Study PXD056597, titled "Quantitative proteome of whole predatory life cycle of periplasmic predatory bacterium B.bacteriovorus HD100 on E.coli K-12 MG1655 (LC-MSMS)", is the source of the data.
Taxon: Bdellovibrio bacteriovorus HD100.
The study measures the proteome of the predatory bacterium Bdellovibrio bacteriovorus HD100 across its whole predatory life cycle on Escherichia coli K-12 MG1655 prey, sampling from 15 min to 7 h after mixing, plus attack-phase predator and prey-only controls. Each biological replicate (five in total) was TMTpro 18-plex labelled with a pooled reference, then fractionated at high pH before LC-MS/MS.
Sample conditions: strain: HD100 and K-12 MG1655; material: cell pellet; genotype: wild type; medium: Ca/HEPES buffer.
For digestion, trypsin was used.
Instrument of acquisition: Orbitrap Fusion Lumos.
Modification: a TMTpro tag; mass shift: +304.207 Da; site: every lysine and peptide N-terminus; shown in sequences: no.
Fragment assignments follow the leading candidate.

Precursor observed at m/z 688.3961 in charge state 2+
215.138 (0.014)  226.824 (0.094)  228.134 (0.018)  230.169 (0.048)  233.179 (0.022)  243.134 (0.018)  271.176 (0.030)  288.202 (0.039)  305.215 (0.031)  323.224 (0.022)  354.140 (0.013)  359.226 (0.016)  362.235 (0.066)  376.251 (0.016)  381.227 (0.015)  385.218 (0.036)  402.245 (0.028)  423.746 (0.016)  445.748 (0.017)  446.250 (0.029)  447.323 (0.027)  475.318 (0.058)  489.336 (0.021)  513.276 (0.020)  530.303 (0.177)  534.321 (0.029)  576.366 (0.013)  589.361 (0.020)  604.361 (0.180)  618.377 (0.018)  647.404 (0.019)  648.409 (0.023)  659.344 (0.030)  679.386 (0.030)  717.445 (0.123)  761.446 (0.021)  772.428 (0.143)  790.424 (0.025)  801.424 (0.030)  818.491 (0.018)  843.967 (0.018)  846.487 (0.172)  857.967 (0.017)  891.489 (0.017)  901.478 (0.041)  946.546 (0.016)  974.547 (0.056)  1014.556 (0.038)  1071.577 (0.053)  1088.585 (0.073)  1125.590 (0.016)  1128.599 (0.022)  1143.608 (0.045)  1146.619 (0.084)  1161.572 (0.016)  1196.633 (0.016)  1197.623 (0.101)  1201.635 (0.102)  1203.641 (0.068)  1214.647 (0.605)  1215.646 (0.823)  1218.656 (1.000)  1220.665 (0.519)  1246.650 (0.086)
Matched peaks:
- 288.202: y2
- 402.245: y3
- 530.303: y4
- 659.344: y5
- 772.428: y6
- 901.478: y7
- 1014.556: y8
- 362.235: b1
- 475.318: b2
- 604.361: b3
- 717.445: b4
- 846.487: b5
- 974.547: b6
- 1088.585: b7
- 271.176: y2-NH3
- 385.218: y3-NH3
- 513.276: y4-NH3
- 447.323: a2
- 576.366: a3
- 818.491: a5
- 946.546: a6
- 679.386: precursor-H2O++
- 305.215: intact tag
Peptide candidates:
- GIELEQNLR	secure
Modified residues: only the fixed ones
Error: -1.1 ppm
Backbone bonds with an ion: 7 of 8
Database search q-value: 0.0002
Protein: DUF4442 domain-containing protein (Bd3581, Q6MHG4)
Location: 13-21
Observed mass: 1374.778 Da